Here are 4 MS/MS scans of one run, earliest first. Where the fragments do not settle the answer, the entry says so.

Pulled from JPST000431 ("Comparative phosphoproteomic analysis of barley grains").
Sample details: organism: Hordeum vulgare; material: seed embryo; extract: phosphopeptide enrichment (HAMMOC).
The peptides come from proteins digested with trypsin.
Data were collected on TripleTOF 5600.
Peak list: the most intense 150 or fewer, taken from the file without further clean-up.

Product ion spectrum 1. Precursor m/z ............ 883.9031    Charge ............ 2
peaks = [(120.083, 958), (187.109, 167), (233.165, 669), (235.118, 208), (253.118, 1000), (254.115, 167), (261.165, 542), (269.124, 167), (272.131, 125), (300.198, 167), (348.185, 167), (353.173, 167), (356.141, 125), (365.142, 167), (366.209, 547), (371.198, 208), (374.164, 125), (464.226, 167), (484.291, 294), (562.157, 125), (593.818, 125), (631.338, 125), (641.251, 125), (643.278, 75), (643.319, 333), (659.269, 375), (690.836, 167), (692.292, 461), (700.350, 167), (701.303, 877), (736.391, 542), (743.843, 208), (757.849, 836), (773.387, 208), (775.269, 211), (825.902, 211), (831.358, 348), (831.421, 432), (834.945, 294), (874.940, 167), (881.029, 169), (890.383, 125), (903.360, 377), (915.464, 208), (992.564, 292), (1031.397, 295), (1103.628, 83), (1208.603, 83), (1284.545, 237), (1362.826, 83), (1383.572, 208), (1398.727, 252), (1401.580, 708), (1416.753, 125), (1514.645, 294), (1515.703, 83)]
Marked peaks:
y2: 253.118
imm F: 120.083
b14²⁺: 701.303
b15²⁺: 757.849
b14: 1401.580
y3: 366.209
y7: 736.391
b14-H2O²⁺: 692.292
b9: 903.360
b13-H2O: 1284.545
b8: 775.269
b14-H2O: 1383.572
int. SV: 187.109
b4-H2O: 269.124
y3-H2O: 348.185
b5: 374.164
Candidate peptides:
* AGASSSS[+79.9663]FKQPSSVIFS	40%
* AGASSS[+79.9663]SFKQPSSVIFS	30%
* AGAS[+79.9663]SSSFKQPSSVIFS	10%
* AGASS[+79.9663]SSFKQPSSVIFS	10%

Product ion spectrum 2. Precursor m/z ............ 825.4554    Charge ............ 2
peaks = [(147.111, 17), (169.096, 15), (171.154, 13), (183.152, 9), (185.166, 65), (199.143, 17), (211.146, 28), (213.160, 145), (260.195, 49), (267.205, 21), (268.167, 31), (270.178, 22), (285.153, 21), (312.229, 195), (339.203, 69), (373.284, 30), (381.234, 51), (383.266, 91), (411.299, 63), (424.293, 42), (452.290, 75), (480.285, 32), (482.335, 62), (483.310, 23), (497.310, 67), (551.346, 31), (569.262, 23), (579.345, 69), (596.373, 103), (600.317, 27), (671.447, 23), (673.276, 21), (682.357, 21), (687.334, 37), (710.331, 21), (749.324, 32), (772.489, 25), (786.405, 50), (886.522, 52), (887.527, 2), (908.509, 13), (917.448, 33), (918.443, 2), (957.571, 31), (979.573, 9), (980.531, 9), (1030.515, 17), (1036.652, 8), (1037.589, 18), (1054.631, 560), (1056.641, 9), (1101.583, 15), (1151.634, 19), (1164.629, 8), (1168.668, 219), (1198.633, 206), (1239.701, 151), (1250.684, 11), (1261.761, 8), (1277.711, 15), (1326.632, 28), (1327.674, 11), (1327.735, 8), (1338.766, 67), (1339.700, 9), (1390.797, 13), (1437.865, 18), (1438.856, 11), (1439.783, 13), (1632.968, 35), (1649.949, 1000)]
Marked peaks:
y11: 1198.633
b5: 452.290
y7: 786.405
a5: 424.293
y6: 687.334
y8: 917.448
b2: 211.146
y5: 600.317
y9: 1030.515
y10: 1101.583
y14: 1439.783
a2: 183.152
Candidate peptides:
* LPLGAPALMVSPQAER	90%
Calculated monoisotopic mass: 1648.8971 Da
Precursor error: -0.5 ppm
Bond coverage: 8 of 15
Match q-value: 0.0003
Likely also present: VLVVANPANTNALILK (2+, m/z 825.50): b2 213.160, b3 312.229, y3 373.284, b4 411.299, b5 482.335, y6 671.447, y10 1054.631

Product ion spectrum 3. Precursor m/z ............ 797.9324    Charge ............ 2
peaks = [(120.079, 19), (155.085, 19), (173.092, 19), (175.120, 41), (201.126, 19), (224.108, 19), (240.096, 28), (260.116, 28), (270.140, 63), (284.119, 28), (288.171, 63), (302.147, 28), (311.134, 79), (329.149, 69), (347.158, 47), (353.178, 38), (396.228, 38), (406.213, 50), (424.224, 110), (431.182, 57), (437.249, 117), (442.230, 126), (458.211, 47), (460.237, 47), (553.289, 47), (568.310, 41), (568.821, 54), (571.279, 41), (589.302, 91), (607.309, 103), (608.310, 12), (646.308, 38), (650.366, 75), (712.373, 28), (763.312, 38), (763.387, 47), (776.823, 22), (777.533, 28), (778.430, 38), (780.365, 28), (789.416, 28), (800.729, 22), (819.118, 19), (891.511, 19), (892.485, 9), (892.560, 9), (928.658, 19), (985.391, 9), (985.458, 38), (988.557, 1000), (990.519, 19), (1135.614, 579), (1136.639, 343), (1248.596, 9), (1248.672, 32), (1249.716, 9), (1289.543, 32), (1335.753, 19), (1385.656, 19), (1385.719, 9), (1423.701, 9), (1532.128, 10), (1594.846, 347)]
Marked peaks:
y8: 988.557
y9: 1135.614
b5-H2O: 442.230
y3: 437.249
b6: 607.309
b6-H2O: 589.302
y5: 650.366
b4-H2O: 329.149
b4: 347.158
b5: 460.237
y9²⁺: 568.310
y1: 175.120
y6: 778.430
parent-NH3²⁺: 789.416
imm F: 120.079
b2-H2O: 155.085
b2: 173.092
int. SI: 201.126
y7: 891.511
y11: 1335.753
b6 iso1: 608.310
Candidate peptides:
* ATSSIFPLQNVYVR	99%
Calculated monoisotopic mass: 1593.8515 Da
Precursor error: -0.8 ppm
Bond coverage: 10 of 13
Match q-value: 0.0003

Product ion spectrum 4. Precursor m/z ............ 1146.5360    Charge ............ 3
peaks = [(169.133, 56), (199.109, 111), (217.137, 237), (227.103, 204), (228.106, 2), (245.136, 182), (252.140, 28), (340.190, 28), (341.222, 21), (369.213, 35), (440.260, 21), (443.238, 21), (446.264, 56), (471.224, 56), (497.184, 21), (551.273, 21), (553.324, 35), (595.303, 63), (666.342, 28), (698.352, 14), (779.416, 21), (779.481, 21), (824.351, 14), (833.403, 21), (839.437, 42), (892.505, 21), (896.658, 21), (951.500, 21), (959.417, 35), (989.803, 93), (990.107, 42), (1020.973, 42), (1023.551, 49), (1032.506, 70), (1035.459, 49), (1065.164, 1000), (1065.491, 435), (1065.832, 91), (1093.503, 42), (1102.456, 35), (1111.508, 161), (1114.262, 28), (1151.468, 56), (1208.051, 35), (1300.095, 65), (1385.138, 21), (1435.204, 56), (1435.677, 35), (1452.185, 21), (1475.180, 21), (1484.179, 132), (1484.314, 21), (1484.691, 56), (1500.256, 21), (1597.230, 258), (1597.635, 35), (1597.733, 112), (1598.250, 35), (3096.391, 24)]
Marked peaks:
y28³⁺: 1065.164
y28³⁺ iso1: 1065.491
y28²⁺: 1597.230
a2: 217.137
b2: 245.136
y26²⁺: 1484.179
y28²⁺ iso1: 1597.733
y28³⁺ iso2: 1065.832
y22²⁺: 1300.095
int. PEPTAV: 595.303
b4: 471.224
y19²⁺: 1151.468
y26-H3PO4²⁺: 1435.204
y4: 446.264
y26²⁺ iso1: 1484.691
b10: 1023.551
b8: 839.437
y18-H3PO4²⁺: 1020.973
int. PTAV: 369.213
y20²⁺: 1208.051
y25²⁺: 1435.677
y27: 3096.391
y24²⁺: 1385.138
y26-CH4SO²⁺: 1452.185
y26-H2O²⁺: 1475.180
Candidate peptides:
* LMPEPTAVALLYAQQQQQLM[+15.9949]HDNMGS[+79.9663]GIEK	60%
* LMPEPTAVALLY[+79.9663]AQQQQQLM[+15.9949]HDNMGSGIEK	15%
* LMPEPTAVALLY[+79.9663]AQQQQQLMHDNM[+15.9949]GSGIEK	10%